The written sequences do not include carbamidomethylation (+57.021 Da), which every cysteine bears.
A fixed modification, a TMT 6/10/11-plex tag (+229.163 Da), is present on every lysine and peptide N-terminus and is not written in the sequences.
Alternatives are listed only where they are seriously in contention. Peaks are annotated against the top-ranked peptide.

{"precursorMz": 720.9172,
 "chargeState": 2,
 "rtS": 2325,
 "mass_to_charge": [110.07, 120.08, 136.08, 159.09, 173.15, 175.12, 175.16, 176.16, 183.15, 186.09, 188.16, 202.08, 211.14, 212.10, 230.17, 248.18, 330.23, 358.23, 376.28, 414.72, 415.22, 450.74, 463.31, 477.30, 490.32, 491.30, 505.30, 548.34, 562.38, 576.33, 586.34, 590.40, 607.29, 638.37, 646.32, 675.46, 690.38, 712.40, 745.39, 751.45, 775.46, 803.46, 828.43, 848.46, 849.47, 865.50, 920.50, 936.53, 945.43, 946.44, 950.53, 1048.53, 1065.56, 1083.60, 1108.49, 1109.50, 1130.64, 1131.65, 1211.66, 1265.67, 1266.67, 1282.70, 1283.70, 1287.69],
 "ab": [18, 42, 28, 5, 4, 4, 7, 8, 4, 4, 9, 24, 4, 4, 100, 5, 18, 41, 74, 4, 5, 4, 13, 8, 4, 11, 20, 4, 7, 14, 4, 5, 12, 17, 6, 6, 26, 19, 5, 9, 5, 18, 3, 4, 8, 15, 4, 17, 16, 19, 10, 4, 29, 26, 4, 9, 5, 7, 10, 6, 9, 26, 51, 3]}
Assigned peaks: 120.08 immonium F, 186.09 internal AN, 230.17 whole tag, 330.23 a1, 358.23 b1, 376.28 y1, 477.30 a2, 491.30 y2, 505.30 b2, 548.34 a3, 576.33 b3, 638.37 y3, 690.38 b4, 712.40 precursor-NH3^2, 751.45 y4, 775.46 a5, 803.46 b5, 848.46 y5-NH3, 865.50 y5, 936.53 y6, 950.53 b6, 1048.53 b7-NH3, 1065.56 b7, 1083.60 y7
Matches:
1. QFANLFDK: 0.99
Chemical formula: C62[13C]8H107N13[15N]2O17; Cleavages seen: 7 of 7; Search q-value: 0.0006; Measured neutral mass: 1439.820 Da

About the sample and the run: Sample: Chryseobacterium sp. P567. Sample conditions: strain: WX1; material: cells; time: 24 h; medium: doxycycline degradation medium. Proteolytic enzyme: trypsin. Setup: Orbitrap Exploris 480, HCD.